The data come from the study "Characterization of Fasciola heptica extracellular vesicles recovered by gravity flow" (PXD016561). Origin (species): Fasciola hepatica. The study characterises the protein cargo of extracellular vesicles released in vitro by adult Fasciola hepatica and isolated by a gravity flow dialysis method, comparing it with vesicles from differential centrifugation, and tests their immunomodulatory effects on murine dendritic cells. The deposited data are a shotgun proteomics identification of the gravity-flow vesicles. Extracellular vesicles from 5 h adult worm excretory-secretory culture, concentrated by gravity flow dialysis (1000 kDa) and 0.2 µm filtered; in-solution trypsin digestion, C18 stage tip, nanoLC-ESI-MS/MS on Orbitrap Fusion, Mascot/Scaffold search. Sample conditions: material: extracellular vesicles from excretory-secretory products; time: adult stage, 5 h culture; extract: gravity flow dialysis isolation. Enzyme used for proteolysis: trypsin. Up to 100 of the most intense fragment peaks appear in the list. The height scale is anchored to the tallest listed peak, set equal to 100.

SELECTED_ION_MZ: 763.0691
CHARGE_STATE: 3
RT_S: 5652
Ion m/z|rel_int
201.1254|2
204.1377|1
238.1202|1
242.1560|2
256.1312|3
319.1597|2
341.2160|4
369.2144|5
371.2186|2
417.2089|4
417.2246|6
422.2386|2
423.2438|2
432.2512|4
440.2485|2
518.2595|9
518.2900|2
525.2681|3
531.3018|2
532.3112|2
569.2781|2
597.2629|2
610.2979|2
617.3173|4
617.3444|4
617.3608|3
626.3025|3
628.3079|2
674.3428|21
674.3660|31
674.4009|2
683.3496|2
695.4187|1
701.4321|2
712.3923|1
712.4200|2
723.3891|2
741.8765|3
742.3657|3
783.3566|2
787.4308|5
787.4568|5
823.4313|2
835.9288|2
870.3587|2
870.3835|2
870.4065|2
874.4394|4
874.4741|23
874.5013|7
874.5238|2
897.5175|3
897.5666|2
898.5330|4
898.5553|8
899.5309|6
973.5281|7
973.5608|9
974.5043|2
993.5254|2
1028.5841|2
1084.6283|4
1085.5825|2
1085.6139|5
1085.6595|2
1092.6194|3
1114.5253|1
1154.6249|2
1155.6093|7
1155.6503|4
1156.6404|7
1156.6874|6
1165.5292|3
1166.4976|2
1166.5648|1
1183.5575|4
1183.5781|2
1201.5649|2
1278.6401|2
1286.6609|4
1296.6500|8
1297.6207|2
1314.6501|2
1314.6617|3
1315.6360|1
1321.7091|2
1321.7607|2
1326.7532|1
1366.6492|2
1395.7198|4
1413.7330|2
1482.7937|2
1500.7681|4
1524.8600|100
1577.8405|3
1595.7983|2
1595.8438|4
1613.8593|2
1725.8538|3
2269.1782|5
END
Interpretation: QIEDQGKDLSSIVSLGVTNQR
Certainty: 0.90
Lower-ranked matches: none close
Precursor error: +1.7 ppm | Intensity explained: 30% | Bond coverage: 9 of 20 | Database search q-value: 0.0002 | From protein: glycerol kinase (D915_007889, A0A4E0R224)
Fragment ions: 674.3660 = y6 | 874.4741 = y8 | 518.2595 = y4 | 1296.6500 = b12-H2O | 973.5281 = y9 | 1156.6404 = y11-NH3 | 417.2246 = y3 | 787.4308 = y7 | 1155.6503 = y11-H2O | 617.3444 = y5 | 1395.7198 = b13-H2O | 1183.5575 = b11-H2O | 1595.8438 = b15-H2O | 1500.7681 = b14 | 1286.6609 = a12 | 741.8765 = b14-H2O 2+ | 742.3657 = b14-NH3 2+ | 835.9288 = b16 2+ | 1413.7330 = b13 | 1201.5649 = b11 | 1613.8593 = b15 | 1314.6501 = b12 | 597.2629 = b5-NH3 | 1297.6207 = b12-NH3 | 1114.5253 = b10
Probable co-eluting peptide: TPGIAGEPVGLVIDGK, 2+, precursor 761.93. Ions: 256.1312 = b3 | 319.1597 = y3 | 369.2144 = b4 | 440.2485 = b5